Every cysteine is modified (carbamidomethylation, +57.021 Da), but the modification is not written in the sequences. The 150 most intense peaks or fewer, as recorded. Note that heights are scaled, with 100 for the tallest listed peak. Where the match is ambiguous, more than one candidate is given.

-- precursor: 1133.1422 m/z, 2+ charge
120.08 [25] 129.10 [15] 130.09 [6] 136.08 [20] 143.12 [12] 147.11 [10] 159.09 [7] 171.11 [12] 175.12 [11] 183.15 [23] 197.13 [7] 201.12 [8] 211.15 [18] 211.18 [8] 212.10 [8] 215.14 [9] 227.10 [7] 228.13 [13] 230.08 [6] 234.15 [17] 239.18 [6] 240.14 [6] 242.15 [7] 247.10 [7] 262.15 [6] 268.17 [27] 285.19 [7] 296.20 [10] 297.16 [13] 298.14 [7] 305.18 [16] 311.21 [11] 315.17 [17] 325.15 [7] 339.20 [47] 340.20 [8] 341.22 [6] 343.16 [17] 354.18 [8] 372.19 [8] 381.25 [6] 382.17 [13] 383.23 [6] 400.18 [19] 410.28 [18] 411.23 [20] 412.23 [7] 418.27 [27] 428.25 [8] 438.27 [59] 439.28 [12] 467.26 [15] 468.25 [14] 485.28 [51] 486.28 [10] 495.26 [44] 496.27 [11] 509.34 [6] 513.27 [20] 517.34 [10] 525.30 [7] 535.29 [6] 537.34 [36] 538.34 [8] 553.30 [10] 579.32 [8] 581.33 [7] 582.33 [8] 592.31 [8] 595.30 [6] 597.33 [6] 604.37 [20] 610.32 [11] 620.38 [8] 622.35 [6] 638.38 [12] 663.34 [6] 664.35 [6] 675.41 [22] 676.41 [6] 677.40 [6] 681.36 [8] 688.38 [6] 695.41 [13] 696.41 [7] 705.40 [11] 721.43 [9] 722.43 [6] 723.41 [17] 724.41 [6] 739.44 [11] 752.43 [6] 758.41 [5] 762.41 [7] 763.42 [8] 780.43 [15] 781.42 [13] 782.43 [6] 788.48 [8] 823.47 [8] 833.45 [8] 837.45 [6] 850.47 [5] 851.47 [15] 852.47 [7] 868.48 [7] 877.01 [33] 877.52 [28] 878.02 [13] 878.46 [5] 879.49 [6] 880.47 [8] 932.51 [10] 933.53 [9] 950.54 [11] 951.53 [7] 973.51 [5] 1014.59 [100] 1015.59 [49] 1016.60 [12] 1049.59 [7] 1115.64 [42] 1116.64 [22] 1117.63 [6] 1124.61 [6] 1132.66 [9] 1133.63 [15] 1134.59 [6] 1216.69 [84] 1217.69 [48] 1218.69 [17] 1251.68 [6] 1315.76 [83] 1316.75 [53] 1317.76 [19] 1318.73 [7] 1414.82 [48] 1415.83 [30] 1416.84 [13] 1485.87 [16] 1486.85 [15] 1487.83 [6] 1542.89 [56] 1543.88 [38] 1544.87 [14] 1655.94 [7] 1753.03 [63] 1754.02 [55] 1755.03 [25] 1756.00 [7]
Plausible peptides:
1. GIGN(deam)GLPLGAVVTTPEIASVLASK	99%
Chemical formula: C101H173N25O33; Calculated monoisotopic mass: 2264.2628 Da; Matched intensity: 75%; Measured neutral mass: 2264.270 Da; Residues whose order the peaks leave open: G1-I2, P15-E16
Fragment assignments:
- y(1), 147.11
- y(2), 234.15
- y(3), 305.18
- y(4), 418.27
- y(5), 517.34
- y(6), 604.37
- y(7), 675.41
- y(8), 788.48
- y(10), 1014.59
- y(11), 1115.64
- y(12), 1216.69
- y(13), 1315.76
- y(14), 1414.82
- y(15), 1485.87
- y(16), 1542.89
- y(18), 1753.03
- y(18)++, 877.01
- b(2), 171.11
- b(3), 228.13
- b(4), 343.16
- b(5), 400.18
- b(6), 513.27
- b(7), 610.32
- b(8), 723.41
- b(9), 780.43
- b(10), 851.47
- b(11), 950.54
- b(12), 1049.59
- y(1)-H2O, 129.10
- y(1)-NH3, 130.09
- b(4)-H2O, 325.15
- b(5)-H2O, 382.17
- b(6)-H2O, 495.26
- b(7)-H2O, 592.31
- b(8)-H2O, 705.40
- b(10)-H2O, 833.45
- a(2), 143.12
- a(4), 315.17
- a(5), 372.19
- a(6), 485.28
- a(7), 582.33
- a(8), 695.41
- a(9), 752.43
- int. LP-CO, 183.15
- int. VT, 201.12
- int. LP, 211.15
- int. PE, 227.10
- int. GN(deam)G, 230.08
- int. LGA, 242.15
- int. GLP, 268.17
- int. PLGA, 339.20
- int. LGAV, 341.22
- int. GLPL, 381.25
- int. PEIA, 411.23
- int. PLGAV, 438.27
- int. PLGAVV, 537.34
- int. PEIASV, 597.33
- int. PEIA iso1, 412.23
- int. PLGAV iso1, 439.28
- a(6) iso1, 486.28
- int. PLGAVV iso1, 538.34
- y(7) iso1, 676.41
- b(8) iso1, 724.41
- b(10) iso1, 852.47
- y(18)++ iso1, 877.52
- y(18)++ iso2, 878.02
- b(11) iso1, 951.53
- y(10) iso1, 1015.59
- y(10) iso2, 1016.60
- y(11) iso1, 1116.64
- y(12) iso1, 1217.69
- y(12) iso2, 1218.69
- y(13) iso1, 1316.75
- y(13) iso2, 1317.76
- y(14) iso1, 1415.83
- y(14) iso2, 1416.84
- y(16) iso1, 1543.88
- y(16) iso2, 1544.87
- y(18) iso1, 1754.02
- y(18) iso2, 1755.03

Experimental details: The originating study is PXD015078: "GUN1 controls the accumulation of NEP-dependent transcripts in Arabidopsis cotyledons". The analysed material came from Arabidopsis thaliana. The sample: strain: Col-0; genotype: wild type; material: seedlings (cotyledons); treatment: lincomycin; time: 6 days after sowing; extract: soluble protein fraction. Cleavage enzyme: trypsin. Note that the instrument was Q Exactive.